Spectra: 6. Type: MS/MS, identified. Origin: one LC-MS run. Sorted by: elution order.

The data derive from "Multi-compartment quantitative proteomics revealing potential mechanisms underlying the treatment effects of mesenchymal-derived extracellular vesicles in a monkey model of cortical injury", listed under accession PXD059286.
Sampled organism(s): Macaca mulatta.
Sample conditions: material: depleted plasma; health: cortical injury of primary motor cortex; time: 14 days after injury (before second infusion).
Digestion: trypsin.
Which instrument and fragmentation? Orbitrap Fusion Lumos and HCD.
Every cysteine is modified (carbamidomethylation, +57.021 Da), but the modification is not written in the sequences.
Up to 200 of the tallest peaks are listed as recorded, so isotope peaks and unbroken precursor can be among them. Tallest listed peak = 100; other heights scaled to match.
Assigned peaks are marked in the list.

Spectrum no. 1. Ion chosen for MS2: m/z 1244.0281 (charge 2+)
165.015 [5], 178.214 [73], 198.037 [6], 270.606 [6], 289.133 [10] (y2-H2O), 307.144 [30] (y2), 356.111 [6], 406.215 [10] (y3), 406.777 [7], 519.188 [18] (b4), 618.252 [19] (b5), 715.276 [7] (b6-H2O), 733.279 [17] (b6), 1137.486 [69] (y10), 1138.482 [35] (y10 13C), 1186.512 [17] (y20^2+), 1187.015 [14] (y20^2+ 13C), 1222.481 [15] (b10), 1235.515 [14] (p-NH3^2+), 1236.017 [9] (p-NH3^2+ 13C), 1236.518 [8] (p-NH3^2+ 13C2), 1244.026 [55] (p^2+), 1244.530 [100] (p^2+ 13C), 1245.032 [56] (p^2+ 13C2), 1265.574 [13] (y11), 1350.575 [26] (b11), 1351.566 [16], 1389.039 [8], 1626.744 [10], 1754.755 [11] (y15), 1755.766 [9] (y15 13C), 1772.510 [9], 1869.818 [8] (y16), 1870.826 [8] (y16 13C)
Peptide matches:
- DCKDVDECSLKPNMCGTAVCK: good, 90%
Backbone bonds with an ion: 8 of 20
Order taken from the database: C2-D4, E7-L10, P12-A18, C20-K21

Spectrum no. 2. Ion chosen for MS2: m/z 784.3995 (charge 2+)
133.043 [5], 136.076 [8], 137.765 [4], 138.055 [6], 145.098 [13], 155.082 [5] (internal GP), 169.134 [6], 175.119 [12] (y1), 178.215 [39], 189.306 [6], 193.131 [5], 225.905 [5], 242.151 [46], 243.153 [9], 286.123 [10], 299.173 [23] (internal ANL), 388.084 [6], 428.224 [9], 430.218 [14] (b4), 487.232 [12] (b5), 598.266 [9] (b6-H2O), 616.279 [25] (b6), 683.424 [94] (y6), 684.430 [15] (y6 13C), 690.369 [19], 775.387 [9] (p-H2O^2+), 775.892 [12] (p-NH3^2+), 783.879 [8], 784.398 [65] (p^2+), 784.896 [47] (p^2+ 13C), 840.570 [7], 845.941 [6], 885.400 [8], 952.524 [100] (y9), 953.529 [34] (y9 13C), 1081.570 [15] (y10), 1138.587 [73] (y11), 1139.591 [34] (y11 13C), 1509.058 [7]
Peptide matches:
- M(+15.99)GPKGEPGDPANLLR: good, 90%
Backbone bonds with an ion: 5 of 14
Order taken from the database: M1-K4, P7-D9, P10-L14

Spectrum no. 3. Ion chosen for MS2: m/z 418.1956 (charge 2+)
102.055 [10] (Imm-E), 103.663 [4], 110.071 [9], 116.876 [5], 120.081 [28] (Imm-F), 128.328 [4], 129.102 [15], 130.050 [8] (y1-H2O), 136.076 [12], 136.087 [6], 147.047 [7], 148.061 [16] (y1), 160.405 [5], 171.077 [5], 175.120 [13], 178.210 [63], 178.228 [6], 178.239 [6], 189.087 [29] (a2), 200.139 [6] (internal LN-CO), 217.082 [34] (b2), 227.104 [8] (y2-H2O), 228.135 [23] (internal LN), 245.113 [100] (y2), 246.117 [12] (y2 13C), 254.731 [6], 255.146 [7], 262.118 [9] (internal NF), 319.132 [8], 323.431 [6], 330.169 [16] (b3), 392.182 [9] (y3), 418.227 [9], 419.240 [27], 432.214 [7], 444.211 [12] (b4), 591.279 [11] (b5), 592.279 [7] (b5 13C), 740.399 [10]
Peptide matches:
- SELNFPE: firm, 99%
Backbone bonds with an ion: 5 of 6
Order taken from the database: S1-E2

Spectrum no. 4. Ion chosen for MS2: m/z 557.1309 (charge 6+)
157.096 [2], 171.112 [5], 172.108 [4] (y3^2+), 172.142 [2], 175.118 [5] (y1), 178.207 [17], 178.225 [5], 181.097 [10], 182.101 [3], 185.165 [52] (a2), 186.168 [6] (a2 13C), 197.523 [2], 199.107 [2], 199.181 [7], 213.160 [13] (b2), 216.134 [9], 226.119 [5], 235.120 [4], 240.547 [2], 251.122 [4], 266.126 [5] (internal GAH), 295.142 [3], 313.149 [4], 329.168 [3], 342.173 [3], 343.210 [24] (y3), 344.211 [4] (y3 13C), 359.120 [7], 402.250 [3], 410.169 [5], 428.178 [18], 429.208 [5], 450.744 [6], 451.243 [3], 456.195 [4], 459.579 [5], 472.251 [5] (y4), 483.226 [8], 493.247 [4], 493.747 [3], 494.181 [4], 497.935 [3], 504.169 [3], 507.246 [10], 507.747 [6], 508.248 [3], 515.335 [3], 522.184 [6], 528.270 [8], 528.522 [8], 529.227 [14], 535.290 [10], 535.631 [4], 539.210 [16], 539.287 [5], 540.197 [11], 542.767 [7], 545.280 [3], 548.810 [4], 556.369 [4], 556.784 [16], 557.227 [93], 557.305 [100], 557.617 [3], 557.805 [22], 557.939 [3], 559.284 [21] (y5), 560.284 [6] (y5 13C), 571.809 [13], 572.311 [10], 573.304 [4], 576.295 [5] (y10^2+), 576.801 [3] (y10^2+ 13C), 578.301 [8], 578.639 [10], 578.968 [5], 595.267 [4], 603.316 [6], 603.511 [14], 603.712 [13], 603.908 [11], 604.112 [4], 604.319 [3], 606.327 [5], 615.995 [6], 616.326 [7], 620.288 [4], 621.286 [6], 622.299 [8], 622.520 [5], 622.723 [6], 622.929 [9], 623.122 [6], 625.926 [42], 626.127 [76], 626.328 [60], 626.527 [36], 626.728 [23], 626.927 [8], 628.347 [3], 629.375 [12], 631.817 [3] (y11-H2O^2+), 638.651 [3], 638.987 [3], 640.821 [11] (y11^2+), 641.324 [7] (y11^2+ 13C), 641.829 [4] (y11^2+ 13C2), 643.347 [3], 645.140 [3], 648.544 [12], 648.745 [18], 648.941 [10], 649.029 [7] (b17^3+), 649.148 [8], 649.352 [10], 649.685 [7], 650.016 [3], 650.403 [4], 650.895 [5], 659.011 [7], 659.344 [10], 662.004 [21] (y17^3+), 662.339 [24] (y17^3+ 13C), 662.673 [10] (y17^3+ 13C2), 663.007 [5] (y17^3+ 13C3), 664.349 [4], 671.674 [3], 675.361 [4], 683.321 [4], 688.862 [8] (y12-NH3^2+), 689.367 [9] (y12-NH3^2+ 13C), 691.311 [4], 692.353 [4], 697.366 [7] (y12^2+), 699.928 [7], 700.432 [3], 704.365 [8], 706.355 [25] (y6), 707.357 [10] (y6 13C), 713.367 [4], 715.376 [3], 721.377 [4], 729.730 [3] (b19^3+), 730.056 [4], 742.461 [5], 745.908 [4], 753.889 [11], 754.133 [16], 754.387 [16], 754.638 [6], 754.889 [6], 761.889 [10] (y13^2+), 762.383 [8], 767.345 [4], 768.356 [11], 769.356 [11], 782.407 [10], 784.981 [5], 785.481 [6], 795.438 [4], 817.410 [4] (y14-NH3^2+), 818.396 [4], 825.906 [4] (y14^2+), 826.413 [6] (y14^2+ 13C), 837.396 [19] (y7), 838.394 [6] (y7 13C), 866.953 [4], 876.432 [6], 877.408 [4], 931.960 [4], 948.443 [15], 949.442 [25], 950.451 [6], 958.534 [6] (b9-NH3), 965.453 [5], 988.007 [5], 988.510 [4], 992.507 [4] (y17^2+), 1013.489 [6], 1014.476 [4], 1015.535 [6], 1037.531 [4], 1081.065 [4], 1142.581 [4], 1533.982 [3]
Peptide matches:
- VILGAHREVHLEPHVQEIEVSKMFSEPAR: good, 90%
Backbone bonds with an ion: 13 of 28
Source protein: Plasminogen (PLG, P12545)
Location: 635-663
Order taken from the database: V1-I2, L3-E12, P13-V15, V20-K22, P27-A28
Likely co-fragmented peptide: VGDTLNLNLR/2 at m/z 557.82, with b2 157.10, y3 402.25, y4 515.34, y5 629.38, y6 742.46

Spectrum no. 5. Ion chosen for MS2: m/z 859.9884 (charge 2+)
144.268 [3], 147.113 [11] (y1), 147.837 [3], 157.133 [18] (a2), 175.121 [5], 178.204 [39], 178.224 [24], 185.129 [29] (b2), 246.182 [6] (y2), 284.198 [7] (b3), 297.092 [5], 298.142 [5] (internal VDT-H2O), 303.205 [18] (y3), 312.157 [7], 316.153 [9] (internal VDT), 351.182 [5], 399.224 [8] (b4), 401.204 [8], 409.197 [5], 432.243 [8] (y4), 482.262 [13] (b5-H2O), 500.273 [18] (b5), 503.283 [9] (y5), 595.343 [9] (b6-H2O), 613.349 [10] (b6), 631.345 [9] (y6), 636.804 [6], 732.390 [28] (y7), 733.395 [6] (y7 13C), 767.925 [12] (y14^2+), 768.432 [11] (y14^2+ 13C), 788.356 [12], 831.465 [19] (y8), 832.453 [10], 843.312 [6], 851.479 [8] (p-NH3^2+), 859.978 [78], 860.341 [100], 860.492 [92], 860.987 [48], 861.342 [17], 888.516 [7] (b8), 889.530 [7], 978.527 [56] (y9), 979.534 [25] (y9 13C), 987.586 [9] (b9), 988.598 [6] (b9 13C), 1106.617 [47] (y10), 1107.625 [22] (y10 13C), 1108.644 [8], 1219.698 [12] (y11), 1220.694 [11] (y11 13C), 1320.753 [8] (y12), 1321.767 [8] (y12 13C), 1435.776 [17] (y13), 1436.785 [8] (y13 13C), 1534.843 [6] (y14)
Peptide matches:
- ALVDTLKFVTQAEGVK: firm, 99%
Backbone bonds with an ion: 14 of 15
Order taken from the database: A1-L2

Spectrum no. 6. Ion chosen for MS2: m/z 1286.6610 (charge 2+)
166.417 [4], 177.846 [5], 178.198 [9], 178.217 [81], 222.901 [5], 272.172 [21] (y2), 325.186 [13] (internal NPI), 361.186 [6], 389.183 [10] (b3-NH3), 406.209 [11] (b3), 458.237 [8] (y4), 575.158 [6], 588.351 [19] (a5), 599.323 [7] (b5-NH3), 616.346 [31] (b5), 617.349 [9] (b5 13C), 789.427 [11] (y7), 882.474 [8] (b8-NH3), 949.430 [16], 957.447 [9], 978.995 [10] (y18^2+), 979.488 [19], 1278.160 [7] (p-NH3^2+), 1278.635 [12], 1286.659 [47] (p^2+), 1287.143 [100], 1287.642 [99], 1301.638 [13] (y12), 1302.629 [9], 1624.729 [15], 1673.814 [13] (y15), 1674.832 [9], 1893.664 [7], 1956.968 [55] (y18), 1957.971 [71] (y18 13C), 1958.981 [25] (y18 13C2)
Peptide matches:
- KYNPIPSVQLMGNGFHFLAGEPR: good, 90%
Backbone bonds with an ion: 7 of 22
Order taken from the database: K1-N3, P4-I5, P6-V8, Q9-M11, G12-H16, F17-A19, G20-E21, P22-R23